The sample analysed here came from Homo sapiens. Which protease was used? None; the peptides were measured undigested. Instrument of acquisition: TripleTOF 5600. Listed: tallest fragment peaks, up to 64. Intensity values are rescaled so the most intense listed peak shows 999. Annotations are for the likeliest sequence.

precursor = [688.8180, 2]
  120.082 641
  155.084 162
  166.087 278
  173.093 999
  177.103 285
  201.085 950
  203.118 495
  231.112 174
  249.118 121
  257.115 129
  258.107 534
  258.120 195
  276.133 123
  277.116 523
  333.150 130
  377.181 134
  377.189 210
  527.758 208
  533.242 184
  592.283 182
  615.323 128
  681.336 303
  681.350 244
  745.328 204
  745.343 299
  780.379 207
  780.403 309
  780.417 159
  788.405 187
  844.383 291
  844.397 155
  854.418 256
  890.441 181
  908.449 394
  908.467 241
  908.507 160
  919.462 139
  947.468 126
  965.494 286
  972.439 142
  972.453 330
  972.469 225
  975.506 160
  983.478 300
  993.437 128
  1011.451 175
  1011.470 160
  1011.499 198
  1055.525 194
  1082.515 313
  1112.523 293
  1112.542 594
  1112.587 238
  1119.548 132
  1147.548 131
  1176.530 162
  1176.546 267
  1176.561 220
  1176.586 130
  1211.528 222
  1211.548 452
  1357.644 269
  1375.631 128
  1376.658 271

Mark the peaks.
[(166.09, "y1+ +F"), (745.33, "y5+"), (844.40, "y6+ +V"), (972.45, "y7+ +Q"), (1119.55, "y8+ +F"), (1176.55, "y9+ +G"), (201.09, "b2+ +AE"), (258.11, "b3+ +G"), (533.24, "b5+ +FQ"), (788.41, "b7+ +VR"), (1082.52, "b9+ +M(+15.99)F"), (1211.55, "b10+ +E"), (277.12, "y2-H2O+"), (681.34, "y5-CH4SO+"), (780.40, "y6-CH4SO+"), (1055.53, "y8-CH4SO+"), (1112.54, "y9-CH4SO+"), (1147.55, "b10-CH4SO+"), (173.09, "a2+"), (120.08, "Imm-F")]

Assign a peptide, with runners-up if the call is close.
AEGFQVRM(+15.99)FEF (confidence 99%)

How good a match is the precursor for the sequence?
Against the calculated m/z of 688.8188, the error is -1.2 ppm.

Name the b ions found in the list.
b2, b3, b5, b7, b9 and b10.

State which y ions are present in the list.
y1, y5, y6, y7, y8 and y9.

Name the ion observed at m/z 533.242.
The peak at m/z 533.242 is the ion b5+, which here means the first 5 residues (AEGFQ), charge 1+.